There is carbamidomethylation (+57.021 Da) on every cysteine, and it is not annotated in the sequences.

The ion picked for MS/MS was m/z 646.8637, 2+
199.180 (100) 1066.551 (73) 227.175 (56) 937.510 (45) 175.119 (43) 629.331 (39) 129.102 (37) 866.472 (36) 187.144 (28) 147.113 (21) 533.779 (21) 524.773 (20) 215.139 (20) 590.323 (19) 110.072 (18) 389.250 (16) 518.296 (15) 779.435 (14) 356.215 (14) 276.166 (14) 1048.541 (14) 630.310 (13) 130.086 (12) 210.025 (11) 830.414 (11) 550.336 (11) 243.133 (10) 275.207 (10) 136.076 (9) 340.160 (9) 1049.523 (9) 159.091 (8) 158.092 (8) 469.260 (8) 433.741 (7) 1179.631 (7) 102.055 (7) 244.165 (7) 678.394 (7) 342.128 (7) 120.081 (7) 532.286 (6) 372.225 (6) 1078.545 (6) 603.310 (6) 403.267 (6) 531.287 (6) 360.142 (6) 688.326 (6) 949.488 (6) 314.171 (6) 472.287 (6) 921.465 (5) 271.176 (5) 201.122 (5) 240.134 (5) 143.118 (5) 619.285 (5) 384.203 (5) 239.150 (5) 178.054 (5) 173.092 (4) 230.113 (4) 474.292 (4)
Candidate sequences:
1) LLEASTQFQKK (99%)
Modified residues: none | Calculated monoisotopic mass: 1291.7136 Da | Bonds covered: 10 of 10 | Source protein: Solute carrier family 12 member 2 (Slc12a2, P55012) | Order not fixed by the main ion series: none
Annotation: imm. E 102.06, imm. F 120.08, y1-H2O 129.10, y1-NH3 130.09, y1 147.11, a2 199.18, int. LE-CO 215.14, b2 227.18, int. TQ 230.11, int. LE 243.13, y2 275.21, int. LEA 314.17, b3 356.22, y3 403.27, y7(2+) 433.74, y8(2+) 469.26, y9-H2O(2+) 524.77, int. QFQK 532.29, y9(2+) 533.78, y4 550.34, y10(2+) 590.32, y5 678.39, y6 779.44, y7 866.47, y8 937.51, y9-H2O 1048.54, y9-NH3 1049.52, y9 1066.55, y10 1179.63

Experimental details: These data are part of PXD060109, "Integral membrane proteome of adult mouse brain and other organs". Material from Mus musculus was analysed. Conditions of this sample: genotype: wild type; material: forebrain; extract: integral membrane fraction (carbonate-extracted); time: adult. The peptides result from digestion with trypsin.